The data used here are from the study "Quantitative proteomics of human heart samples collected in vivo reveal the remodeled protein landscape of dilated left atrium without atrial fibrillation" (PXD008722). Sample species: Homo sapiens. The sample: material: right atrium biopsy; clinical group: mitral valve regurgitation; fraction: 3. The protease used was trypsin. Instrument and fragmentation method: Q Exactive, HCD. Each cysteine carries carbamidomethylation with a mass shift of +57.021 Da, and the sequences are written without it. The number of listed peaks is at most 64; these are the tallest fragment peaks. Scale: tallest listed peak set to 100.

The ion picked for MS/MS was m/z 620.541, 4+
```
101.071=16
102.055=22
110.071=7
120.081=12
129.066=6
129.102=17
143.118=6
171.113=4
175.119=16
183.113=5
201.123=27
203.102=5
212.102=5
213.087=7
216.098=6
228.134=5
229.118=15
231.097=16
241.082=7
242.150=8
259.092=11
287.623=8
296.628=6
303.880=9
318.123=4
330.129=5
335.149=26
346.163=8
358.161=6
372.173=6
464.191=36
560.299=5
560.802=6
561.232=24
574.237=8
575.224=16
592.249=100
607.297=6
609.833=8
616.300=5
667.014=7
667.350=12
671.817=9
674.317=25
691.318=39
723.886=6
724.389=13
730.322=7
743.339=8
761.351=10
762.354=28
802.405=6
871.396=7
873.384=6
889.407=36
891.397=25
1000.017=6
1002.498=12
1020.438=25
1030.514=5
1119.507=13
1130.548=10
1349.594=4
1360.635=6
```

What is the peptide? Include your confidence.
KMDADLSQLQTEVEEAVQECR
Assignment confidence: 99%

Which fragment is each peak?
101.071 -> Imm-Q | 102.055 -> Imm-E | 143.118 -> internal-AV-CO | 171.113 -> internal-AV | 175.119 -> y1 | 183.113 -> internal-LS-H2O | 201.123 -> internal-LS | 203.102 -> internal-TE-CO | 213.087 -> internal-TE-H2O | 216.098 -> internal-SQ | 228.134 -> internal-VQ | 229.118 -> internal-DL | 231.097 -> internal-TE | 241.082 -> internal-EE-H2O | 242.150 -> internal-QL | 259.092 -> internal-EE | 287.623 -> y4-H2O²⁺ | 296.628 -> y4²⁺ | 318.123 -> y2-NH3 | 330.129 -> internal-EEA | 335.149 -> y2 | 346.163 -> y5²⁺ | 358.161 -> internal-EVE | 372.173 -> b7-H2O²⁺ | 464.191 -> y3 | 561.232 -> b5 | 574.237 -> y4-H2O | 575.224 -> y4-NH3 | 592.249 -> y4 | 607.297 -> b11-H2O²⁺ | 616.300 -> b11²⁺ | 671.817 -> b12-H2O²⁺ | 674.317 -> b6 | 691.318 -> y5 | 730.322 -> y12-H2O²⁺ | 743.339 -> b7-H2O | 761.351 -> b7 | 762.354 -> y6 | 871.396 -> b8-H2O | 873.384 -> y7-H2O | 889.407 -> b8 | 891.397 -> y7 | 1002.498 -> b9 | 1020.438 -> y8 | 1119.507 -> y9 | 1130.548 -> b10 | 1349.594 -> y11 | 1360.635 -> b12